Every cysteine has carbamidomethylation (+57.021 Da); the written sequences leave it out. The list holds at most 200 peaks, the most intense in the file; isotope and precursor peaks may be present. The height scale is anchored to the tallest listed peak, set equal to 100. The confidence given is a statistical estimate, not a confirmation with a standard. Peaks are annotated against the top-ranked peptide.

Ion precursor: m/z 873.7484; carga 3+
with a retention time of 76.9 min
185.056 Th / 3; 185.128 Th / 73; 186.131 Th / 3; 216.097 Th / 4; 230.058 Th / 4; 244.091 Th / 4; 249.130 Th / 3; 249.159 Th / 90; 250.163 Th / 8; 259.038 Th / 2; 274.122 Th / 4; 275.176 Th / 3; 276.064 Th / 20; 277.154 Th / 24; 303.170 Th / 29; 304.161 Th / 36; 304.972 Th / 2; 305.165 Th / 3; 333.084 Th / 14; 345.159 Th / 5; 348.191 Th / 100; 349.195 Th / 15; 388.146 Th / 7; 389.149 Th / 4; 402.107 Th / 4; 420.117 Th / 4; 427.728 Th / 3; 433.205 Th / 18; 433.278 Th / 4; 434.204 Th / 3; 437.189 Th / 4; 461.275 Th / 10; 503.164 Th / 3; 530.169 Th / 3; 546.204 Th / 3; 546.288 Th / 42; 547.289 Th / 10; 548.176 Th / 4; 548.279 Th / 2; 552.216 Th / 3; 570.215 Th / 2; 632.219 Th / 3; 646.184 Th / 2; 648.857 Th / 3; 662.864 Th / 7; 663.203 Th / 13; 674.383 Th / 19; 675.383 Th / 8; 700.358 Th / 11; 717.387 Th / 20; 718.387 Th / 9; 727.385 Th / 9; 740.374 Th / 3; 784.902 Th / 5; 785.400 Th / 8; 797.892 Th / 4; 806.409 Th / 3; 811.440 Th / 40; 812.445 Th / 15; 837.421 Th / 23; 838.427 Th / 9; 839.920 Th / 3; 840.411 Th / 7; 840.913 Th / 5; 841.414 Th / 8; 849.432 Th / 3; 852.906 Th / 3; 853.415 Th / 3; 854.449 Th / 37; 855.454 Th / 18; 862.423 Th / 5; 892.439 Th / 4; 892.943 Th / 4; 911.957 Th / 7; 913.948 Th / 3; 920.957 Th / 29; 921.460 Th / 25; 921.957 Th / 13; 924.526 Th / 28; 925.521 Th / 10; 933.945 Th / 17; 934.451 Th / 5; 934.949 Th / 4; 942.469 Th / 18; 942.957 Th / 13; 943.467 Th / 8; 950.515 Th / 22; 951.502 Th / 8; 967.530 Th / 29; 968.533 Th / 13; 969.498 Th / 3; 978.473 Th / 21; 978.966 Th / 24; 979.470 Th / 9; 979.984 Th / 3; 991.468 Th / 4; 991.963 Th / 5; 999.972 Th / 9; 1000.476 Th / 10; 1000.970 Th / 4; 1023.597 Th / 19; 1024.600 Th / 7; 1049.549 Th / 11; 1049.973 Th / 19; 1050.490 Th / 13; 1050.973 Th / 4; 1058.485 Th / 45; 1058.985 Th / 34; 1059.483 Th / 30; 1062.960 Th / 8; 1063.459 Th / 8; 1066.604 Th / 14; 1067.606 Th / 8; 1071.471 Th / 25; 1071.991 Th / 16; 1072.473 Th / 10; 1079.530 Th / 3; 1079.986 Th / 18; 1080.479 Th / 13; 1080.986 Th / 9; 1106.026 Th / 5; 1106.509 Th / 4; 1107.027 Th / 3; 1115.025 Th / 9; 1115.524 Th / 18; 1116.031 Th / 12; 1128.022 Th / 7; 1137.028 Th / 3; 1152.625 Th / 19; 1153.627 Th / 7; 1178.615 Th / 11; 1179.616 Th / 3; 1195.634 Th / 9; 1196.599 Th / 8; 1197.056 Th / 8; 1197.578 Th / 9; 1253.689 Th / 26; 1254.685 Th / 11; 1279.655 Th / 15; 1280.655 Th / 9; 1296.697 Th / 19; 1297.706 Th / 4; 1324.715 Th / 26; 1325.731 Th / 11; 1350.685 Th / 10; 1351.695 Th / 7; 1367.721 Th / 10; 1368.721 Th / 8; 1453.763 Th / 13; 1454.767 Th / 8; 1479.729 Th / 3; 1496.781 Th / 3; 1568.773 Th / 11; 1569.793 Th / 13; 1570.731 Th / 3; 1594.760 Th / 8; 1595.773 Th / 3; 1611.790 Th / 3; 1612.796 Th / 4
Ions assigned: -
Top hit: none found

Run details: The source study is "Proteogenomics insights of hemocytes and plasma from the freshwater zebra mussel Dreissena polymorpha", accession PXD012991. Species: Dreissena polymorpha. The digestion used trypsin. These spectra were measured on Q Exactive.